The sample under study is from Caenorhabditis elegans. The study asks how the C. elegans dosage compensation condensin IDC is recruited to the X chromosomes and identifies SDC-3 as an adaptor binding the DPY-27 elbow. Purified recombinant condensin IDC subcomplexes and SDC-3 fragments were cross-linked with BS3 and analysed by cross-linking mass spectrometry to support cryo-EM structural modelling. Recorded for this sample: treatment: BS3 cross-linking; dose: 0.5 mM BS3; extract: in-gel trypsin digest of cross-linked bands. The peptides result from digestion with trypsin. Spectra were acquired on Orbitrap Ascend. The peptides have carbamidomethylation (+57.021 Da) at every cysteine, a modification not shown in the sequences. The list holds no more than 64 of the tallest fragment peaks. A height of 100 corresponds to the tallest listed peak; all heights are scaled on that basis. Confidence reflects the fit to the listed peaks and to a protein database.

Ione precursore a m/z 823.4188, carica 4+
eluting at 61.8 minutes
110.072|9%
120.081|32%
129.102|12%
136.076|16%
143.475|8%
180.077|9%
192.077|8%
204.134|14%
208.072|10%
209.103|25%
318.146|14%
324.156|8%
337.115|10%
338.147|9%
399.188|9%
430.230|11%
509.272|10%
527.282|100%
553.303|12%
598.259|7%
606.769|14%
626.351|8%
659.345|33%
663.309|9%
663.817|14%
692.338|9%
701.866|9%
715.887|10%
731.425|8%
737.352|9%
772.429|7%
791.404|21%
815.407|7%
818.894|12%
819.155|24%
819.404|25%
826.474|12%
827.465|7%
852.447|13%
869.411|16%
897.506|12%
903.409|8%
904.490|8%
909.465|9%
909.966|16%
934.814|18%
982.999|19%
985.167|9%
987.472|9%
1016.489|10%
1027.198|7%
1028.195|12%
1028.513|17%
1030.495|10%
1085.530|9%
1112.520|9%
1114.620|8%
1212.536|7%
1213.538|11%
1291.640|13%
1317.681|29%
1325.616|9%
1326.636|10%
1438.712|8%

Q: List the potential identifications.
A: AHESVNKDFGQIFNCLLPDAHASLVPPEGK (fairly confident)

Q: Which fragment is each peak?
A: 110.07 imm H, 120.08 imm F, 129.10 y1-H2O, 204.13 y2, 209.10 b2, 324.16 PPE internal, 338.15 b3, 430.23 y4, 509.27 y5-H2O, 527.28 y5, 553.30 y11++, 626.35 y6, 659.35 y13++, 715.89 y14++, 737.35 b13++, 772.43 y15++, 819.16 precursor-NH3++++, 819.40 precursor-NH3++++ isotope, 826.47 y8, 852.45 y16++, 897.51 y9, 909.47 y17++, 909.97 y17++ isotope, 983.00 y18++, 985.17 y27+++, 987.47 b17++, 1317.68 y13, 1326.64 b12